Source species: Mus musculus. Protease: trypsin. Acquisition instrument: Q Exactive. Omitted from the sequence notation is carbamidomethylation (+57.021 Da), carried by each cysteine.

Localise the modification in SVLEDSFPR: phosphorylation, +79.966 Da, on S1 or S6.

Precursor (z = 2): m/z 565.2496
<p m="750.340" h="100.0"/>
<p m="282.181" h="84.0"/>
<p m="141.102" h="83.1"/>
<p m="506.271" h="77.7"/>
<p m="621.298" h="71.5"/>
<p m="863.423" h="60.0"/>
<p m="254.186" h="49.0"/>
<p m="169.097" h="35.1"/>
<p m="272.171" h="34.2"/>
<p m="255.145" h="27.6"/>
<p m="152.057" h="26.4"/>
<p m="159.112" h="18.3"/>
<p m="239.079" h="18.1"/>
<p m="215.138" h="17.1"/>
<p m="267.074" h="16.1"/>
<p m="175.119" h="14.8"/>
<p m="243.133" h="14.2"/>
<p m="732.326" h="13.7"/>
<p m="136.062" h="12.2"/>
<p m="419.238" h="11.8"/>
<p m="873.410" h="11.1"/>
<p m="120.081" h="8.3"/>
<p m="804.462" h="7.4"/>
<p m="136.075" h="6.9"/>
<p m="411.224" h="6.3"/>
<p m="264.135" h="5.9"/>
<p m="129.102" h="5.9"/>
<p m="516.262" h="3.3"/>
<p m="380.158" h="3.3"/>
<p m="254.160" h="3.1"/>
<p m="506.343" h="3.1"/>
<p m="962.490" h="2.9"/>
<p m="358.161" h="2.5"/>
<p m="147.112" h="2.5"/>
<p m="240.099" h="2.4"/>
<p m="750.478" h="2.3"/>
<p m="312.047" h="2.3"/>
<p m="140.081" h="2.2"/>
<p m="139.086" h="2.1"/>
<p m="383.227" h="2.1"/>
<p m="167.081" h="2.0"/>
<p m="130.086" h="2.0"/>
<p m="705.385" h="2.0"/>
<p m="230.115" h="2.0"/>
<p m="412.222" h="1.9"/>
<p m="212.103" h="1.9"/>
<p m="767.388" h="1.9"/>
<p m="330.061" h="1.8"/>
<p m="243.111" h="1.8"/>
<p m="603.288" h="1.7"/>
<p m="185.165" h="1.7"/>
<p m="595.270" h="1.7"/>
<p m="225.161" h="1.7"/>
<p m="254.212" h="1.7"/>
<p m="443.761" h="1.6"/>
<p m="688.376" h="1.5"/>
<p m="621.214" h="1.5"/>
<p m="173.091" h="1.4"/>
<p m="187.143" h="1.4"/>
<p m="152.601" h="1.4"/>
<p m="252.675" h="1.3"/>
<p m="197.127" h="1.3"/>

y4 at 506.271, y5 at 621.298 and y6 at 750.340 can be matched with the modification on S1, but not with it on S6. The site turns out to be S1: S(+79.97)VLEDSFPR.

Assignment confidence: 99%
Annotated peaks:
120.081,imm. F
169.097,b2-H3PO4
175.119,y1
215.138,internal LE-CO
239.079,a2
243.133,internal LE
254.160,y2-H2O
255.145,y2-NH3
267.074,b2
272.171,y2
282.181,b3-H3PO4
358.161,internal LED
380.158,b3
411.224,b4-H3PO4
419.238,y3
506.271,y4
516.262,parent-H3PO4 2+
603.288,y5-H2O
621.298,y5
732.326,y6-H2O
750.340,y6
863.423,y7
962.490,y8